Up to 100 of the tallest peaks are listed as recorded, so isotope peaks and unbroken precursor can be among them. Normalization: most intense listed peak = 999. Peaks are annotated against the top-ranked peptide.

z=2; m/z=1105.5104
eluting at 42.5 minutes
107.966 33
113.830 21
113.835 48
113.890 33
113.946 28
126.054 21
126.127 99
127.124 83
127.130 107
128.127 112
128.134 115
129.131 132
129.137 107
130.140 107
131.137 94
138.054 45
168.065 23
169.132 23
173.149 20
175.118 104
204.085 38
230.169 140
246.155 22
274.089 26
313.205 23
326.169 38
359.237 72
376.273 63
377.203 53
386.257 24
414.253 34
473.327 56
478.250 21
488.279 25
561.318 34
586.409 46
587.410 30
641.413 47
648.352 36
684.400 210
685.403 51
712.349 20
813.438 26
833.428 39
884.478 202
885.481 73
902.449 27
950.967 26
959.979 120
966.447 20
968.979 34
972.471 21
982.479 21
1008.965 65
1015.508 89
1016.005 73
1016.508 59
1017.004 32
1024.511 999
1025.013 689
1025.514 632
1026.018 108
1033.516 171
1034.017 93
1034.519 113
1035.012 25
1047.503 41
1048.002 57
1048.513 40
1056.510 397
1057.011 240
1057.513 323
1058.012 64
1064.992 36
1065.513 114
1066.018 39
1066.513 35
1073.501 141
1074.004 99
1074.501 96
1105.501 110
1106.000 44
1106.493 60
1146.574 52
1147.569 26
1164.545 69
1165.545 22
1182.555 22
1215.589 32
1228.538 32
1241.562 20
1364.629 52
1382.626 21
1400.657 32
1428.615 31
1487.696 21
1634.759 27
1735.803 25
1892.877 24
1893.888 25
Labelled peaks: 175.118 [y1] | 246.155 [y2] | 359.237 [y3] | 488.279 [y4] | 684.400 [y6] | 813.438 [y7] | 884.478 [y8] | 1146.574 [y10] | 377.203 [b1] | 478.250 [b2] | 712.349 [b4] | 1215.589 [y11-H3PO4] | 1487.696 [y14-H3PO4] | 1634.759 [y15-H3PO4] | 1735.803 [y16-H3PO4] | 414.253 [b2-CH4SO] | 561.318 [b3-CH4SO] | 648.352 [b4-CH4SO] | 833.428 [b6-CH4SO] | 966.447 [b7-H3PO4] | 1228.538 [b9-H3PO4] | 1428.615 [b11-H3PO4] | 1056.510 [prec-H3PO4 2+] | 1073.501 [prec-CH4SO 2+] | 1105.501 [prec 2+] | 326.169 [internal EPV] | 230.169 [tag ion] | 126.127 [reporter] | 127.124 [reporter] | 127.130 [reporter] | 128.127 [reporter] | 128.134 [reporter] | 129.131 [reporter] | 129.137 [reporter] | 130.140 [reporter] | 131.137 [reporter] | 685.403 [y6 isotope] | 885.481 [y8 isotope] | 1057.011 [prec-H3PO4 2+ isotope] | 1057.513 [prec-H3PO4 2+ 2nd isotope] | 1058.012 [prec-H3PO4 2+ 3rd isotope] | 1074.004 [prec-CH4SO 2+ isotope] | 1074.501 [prec-CH4SO 2+ 2nd isotope] | 1106.000 [prec 2+ isotope] | 1106.493 [prec 2+ 2nd isotope] | 1147.569 [y10 isotope]
Possible peptides:
1) [TMT6plex]-M[Oxidation]TFSGQS[Phospho]FDAEPVELAR (99%)
Mods: a TMT 6/10/11-plex tag on the N-terminus, oxidation on M1 and phosphorylation on S7
Molecular formula: C90[13C]4H146N22[15N]O34PS
Theoretical neutral mass: 2208.9965 Da
Error: +4.4 ppm
Intensity explained: 46%
Cleavages seen: 11 of 16
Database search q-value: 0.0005
Protein match: Phosphorylase b kinase regulatory subunit alpha, skeletal muscle isoform isoform X2 (phka1a, A0AC58G133)
Protein positions: 1008-1024
Measured neutral mass: 2209.006 Da
Order not fixed by the main ion series: F3-S4, G5-S7, F8-D9, P12-V13

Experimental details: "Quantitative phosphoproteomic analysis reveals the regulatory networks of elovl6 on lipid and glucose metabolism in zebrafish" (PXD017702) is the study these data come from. The sample analysed here came from Danio rerio. Enzymatic digestion was performed using trypsin. Instrument: Q Exactive Plus (fragmentation by HCD).